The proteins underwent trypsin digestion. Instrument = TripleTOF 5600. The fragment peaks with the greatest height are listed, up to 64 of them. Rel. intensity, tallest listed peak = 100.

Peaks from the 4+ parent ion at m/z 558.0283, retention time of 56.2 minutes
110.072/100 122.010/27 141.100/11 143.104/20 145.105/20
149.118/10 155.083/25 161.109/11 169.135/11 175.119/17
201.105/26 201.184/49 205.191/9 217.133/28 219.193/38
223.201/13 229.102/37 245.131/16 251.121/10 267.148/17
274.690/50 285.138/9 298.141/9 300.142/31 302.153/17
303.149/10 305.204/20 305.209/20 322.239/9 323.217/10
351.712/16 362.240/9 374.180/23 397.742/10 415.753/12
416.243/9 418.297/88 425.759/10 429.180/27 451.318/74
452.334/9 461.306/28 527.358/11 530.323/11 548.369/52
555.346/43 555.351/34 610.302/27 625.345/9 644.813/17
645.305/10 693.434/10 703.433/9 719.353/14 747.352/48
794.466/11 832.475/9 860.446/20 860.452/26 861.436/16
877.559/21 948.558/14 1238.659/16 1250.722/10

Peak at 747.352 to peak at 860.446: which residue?
The gap amounts to 113.094; the matching residue is leucine or isoleucine (L/I) at residue mass 113.084.

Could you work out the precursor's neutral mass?
2228.084 Da [(m/z − 1.00728) × 4].

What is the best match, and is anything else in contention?
[+304.2054]-GVC[+45.9877]HIPMAEPFC[+45.9877]PK[+304.2054]
P(correct): 99%
Alternatives: none

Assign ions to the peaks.
imm H (110.072), y2²⁺ (274.690), internal-AEP (298.141), b1 (362.240), b4²⁺ (374.180), internal-PMAE (429.180), y1 (451.318), b2 (461.306), y2 (548.369), b3 (610.302), b9²⁺ (644.813), b4 (747.352), b5 (860.446)

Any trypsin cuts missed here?
No, none.

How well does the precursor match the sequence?
The calculated m/z is 558.0297, so the error is -2.6 ppm.